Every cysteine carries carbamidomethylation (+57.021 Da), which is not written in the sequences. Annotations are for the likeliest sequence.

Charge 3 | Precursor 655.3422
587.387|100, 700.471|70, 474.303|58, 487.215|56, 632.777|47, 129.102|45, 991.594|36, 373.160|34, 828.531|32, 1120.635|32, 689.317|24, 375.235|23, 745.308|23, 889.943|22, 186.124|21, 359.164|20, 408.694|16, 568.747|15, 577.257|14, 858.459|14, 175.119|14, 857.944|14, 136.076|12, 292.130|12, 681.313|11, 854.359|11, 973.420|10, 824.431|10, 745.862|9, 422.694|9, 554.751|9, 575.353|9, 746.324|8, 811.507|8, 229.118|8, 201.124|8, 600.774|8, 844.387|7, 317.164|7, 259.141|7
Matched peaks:
imm Y 136.076
y1 175.119
b2 186.124
internal-VT 201.124
internal-VE 229.118
y2-17 259.141
internal-YQ 292.130
b3 317.164
b7^2 373.160
y3 375.235
b8^2 422.694
y4 474.303
b9^2 487.215
b10^2 568.747
y5 587.387
b11^2 632.777
b7-64 681.313
b12^2 689.317
y6 700.471
b7 745.308
b13^2 745.862
y7-17 811.507
y14^2 824.431
y7 828.531
b8 844.387
y15^2 889.943
b9 973.420
y8 991.594
y9 1120.635
Peptide call: GKMM[Oxidation]SGHVEYQILVVTR (0.98)
Calculated mass: 1963.0019 Da; Mass error: +1.4 ppm; Explained intensity: 81%; Protein: HCLS1-binding protein 3 (HS1BP3, Q53T59)

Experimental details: This sample is of Homo sapiens origin. Proteolytic enzyme: trypsin. Fragmentation: HCD.